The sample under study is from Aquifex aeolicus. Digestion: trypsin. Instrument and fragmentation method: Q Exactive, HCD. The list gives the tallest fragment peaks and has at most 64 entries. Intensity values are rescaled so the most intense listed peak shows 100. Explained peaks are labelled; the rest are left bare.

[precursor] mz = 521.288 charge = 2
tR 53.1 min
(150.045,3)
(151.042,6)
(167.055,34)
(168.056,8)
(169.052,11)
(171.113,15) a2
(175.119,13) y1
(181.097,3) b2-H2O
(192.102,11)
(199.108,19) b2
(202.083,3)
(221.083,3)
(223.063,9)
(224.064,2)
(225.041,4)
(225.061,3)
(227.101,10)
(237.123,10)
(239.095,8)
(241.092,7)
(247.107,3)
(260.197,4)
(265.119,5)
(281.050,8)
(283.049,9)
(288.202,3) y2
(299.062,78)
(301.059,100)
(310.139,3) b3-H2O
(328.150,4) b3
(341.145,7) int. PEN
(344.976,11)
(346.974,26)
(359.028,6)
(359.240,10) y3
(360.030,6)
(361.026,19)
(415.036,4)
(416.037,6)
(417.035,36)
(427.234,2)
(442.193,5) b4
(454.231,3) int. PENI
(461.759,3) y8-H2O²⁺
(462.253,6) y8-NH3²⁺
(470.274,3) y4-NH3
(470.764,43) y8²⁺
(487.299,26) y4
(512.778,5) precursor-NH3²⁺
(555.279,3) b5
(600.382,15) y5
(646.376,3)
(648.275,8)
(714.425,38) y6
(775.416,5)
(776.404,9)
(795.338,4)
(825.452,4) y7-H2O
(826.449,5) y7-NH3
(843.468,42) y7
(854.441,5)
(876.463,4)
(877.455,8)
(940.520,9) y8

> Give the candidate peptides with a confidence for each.
TPENIQAIR
Estimated probability: 0.99

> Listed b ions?
b2, b3, b4 and b5.

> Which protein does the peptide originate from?
Cell shape-determining protein MreB (mreB, O67013), residues 63 to 71.